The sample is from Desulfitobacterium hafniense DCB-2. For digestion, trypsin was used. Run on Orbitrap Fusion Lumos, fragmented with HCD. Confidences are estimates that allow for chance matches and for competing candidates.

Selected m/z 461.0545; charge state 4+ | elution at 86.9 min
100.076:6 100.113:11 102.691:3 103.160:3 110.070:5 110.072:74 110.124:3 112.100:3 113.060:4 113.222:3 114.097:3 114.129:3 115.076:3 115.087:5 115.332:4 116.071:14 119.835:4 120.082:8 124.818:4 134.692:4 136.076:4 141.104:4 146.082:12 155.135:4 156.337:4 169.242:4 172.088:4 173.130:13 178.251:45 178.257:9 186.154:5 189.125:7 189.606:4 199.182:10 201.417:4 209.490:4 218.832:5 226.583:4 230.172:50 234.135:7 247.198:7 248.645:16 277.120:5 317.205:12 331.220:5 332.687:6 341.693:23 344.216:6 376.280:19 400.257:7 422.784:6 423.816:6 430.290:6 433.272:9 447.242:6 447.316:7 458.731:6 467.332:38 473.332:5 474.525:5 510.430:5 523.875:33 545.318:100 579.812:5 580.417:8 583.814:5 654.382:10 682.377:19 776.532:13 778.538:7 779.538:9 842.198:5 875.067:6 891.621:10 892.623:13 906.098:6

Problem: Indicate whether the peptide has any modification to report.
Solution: Modified: yes (a TMT 6/10/11-plex tag on the N-terminus, a TMT 6/10/11-plex tag on K9 and a TMT 6/10/11-plex tag on K10).

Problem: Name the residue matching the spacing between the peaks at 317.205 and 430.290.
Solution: The peaks are 113.085 apart, matching leucine or isoleucine (L/I) with residue mass 113.084.

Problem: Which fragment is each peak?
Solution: 376.280 [y1] | 423.816 [y3²⁺] | 467.332 [y4²⁺] | 523.875 [y5²⁺] | 580.417 [y6²⁺] | 317.205 [b1] | 430.290 [b2] | 545.318 [b3] | 682.377 [b4] | 341.693 [b4²⁺] | 332.687 [b4-H2O²⁺] | 654.382 [a4] | 110.072 [imm(H)] | 230.172 [whole tag]

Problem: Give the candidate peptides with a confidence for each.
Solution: (+229.16)-SLDHLISLK(+229.16)K(+229.16)
Estimated probability: 0.99

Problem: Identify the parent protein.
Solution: Exonuclease RNase T and DNA polymerase III (Dhaf_2950, B8FYQ0), residues 137 to 146.

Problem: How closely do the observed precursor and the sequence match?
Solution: Calc. m/z 461.0511, error +7.3 ppm.

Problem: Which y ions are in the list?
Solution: y1, y3, y4, y5 and y6.

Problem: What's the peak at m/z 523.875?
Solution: Peak m/z 523.875 -> y5²⁺: the last 5 residues (ISLKK), charge 2+.